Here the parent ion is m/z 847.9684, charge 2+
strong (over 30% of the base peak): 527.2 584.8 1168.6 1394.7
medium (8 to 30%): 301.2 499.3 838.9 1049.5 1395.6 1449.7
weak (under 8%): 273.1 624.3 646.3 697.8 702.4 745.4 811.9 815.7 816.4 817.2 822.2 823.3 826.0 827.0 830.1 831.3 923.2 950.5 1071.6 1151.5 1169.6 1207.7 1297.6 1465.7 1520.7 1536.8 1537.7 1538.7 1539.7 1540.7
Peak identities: 646.3 y6, 745.4 y7, 1071.6 y10, 1168.6 y11, 584.8 y11^2, 1297.6 y12, 1394.7 y13, 697.8 y13^2, 301.2 b1, 527.2 b3, 624.3 b4, 950.5 b7, 1049.5 b8, 1207.7 b10, 1449.7 b12, 1520.7 b13, 1151.5 y11-NH3, 273.1 a1, 499.3 a3, 838.9 precursor-H2O^2, 1169.6 y11 13C, 1395.6 y13 13C
First choice: (+229.16)-APEPPTQVGTLEAR (confidence 0.99)
Modified residues: a TMT 6/10/11-plex tag on the N-terminus | Theoretical neutral mass: 1693.9202 Da | Error: +1.2 ppm | Matched intensity: 84% | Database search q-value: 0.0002 | From protein: Transmembrane protein C16orf54 (C16orf54, Q6UWD8) | Protein's organism: Homo sapiens | Order not shown by the fragments: P5-Q7, G9-T10, L11-E12

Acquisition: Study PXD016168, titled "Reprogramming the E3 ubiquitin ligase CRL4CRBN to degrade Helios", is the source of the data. The sample was taken from Homo sapiens. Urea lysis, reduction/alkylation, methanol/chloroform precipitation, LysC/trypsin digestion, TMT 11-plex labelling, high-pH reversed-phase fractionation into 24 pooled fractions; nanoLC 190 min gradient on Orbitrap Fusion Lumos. Conditions of this sample: run type: fraction series; strain: Jurkat; material: cells; health: T-cell acute lymphoblastic leukemia cell line; time: 4 hours; tmt channels: vehicle (DMSO) x3, ALV1 1 µM, ALV2 1 µM; fraction: 5. The digestion used trypsin. Measured on Orbitrap Fusion Lumos (CID). The fragment scans are low resolution (about ±0.5 m/z).